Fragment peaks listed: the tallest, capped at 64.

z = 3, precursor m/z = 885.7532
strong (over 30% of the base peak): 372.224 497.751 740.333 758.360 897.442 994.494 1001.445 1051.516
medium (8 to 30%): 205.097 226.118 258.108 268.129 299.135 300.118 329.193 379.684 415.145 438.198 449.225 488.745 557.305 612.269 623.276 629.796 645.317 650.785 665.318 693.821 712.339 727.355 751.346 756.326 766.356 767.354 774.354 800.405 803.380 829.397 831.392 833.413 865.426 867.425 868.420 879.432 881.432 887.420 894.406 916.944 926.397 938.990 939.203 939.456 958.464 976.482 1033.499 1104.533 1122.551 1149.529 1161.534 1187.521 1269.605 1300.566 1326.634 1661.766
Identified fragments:
  205.097 internal GF
  226.118 b3
  268.129 internal GPP(+15.99)
  372.224 y4
  438.198 internal PPGAD
  449.225 y10^2
  488.745 y11-H2O^2
  497.751 y11^2
  557.305 y6
  612.269 internal PGDRGE
  629.796 b14^2
  665.318 b15^2
  693.821 b16^2
  712.339 a8
  740.333 b8
  758.360 b17-H2O^2
  767.354 b17^2
  831.392 b19^2
  879.432 y10-H2O
  881.432 y20^2
  894.406 b10
  897.442 y10
  958.464 y22^2
  976.482 y11-H2O
  994.494 y11
  1033.499 y12-H2O
  1051.516 y12
  1104.533 y13-H2O
  1122.551 y13
  1161.534 b13
  1326.634 y15
  1661.766 b19
Ranked matches: {"GAPGDRGEPGPP(+15.99)GPAGFAGPPGADGQPGAK": 0.35, "something else": 0.65}

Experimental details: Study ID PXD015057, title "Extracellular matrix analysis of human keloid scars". Derived from Homo sapiens. Conditions of this sample: material: dermis (de-epithelialized skin); extract: 4 M guanidine hydrochloride (integral ECM fraction). Protease for the digest: trypsin. Instrument = Q Exactive.